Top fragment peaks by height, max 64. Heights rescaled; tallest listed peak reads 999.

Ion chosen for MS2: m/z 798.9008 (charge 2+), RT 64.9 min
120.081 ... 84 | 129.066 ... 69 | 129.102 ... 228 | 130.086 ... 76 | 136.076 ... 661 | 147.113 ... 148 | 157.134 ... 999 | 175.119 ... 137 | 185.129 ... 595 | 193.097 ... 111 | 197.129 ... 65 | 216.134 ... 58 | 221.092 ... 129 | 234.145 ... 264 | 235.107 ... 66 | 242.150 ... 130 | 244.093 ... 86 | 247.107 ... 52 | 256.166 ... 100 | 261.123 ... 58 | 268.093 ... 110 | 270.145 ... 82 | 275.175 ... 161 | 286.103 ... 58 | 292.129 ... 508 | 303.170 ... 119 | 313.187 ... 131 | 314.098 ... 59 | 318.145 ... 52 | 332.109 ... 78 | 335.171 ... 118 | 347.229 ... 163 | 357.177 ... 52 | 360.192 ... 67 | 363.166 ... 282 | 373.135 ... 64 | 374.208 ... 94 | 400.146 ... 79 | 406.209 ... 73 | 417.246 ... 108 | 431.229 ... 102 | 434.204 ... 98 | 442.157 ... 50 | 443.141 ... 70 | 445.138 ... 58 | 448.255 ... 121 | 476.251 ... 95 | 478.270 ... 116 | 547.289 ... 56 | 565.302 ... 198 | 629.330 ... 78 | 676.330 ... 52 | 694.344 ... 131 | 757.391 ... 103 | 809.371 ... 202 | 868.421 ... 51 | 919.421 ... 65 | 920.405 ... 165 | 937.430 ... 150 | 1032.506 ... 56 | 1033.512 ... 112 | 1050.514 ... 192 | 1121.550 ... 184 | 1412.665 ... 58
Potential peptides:
* AIAGYALQDESMLSK (near certain)
PTMs: none
Precursor error: +0.3 ppm
Matched intensity: 75%
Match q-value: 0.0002
Protein match: TPM domain-containing protein (TDE_2527, Q73JW0)
Stretches of unproven order: A1-I2
Peak assignments:
  157.134 a2
  136.076 imm(Y)
  185.129 b2
  292.129 int(AGY)
  363.166 int(AGYA)
  234.145 y2
  129.102 y1-H2O
  809.371 y7
  565.302 y5
  1050.514 y9
  1121.550 y10
  920.405 y8-NH3
  347.229 y3
  937.430 y8
  147.113 y1
  694.344 y6
  313.187 b4
  242.150 int(LQ)
  221.092 int(GY)
  448.255 a5
  478.270 y4
  193.097 int(GY-CO)
  256.166 b3
  476.251 b5
  244.093 int(QD)
  332.109 int(DES)
  130.086 y1-NH3
  129.066 int(AG)
  235.107 int(YA)
  919.421 y8-H2O
  373.135 int(QDE)
  314.098 int(DES-H2O)
  1412.665 y13
  216.134 y2-H2O
  1032.506 b10
  547.289 b6
  676.330 y6-H2O
  357.177 int(LQD)

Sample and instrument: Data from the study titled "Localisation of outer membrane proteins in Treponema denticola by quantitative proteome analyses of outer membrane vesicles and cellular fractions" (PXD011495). This one is from Treponema denticola ATCC 35405. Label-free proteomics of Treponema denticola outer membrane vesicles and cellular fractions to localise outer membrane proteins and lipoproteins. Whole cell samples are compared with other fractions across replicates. enzyme=trypsin. The spectra were recorded on Q Exactive.